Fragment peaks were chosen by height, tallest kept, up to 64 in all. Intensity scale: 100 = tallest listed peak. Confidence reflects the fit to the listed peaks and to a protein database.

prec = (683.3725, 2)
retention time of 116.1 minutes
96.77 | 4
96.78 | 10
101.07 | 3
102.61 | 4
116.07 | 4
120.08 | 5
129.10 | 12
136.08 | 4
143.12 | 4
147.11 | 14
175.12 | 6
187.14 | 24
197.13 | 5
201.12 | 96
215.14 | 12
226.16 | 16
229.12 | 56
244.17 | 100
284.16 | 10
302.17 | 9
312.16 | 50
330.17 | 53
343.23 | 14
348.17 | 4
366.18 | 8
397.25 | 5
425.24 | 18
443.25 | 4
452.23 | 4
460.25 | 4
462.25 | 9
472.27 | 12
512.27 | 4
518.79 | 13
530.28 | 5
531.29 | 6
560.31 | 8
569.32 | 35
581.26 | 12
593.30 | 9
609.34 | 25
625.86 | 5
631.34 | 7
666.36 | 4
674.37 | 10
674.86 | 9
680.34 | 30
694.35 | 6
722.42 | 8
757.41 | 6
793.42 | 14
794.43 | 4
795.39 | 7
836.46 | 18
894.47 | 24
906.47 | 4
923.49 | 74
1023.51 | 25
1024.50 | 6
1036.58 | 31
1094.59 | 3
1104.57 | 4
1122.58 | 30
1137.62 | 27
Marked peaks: -
Sequence: unidentified

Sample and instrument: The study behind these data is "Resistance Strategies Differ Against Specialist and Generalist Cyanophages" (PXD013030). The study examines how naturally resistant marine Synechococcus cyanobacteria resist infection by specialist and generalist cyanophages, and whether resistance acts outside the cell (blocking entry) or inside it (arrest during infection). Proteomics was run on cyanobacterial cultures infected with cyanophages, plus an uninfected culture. Digestion enzyme: trypsin. The spectra come from Q Exactive, and fragmentation was by HCD.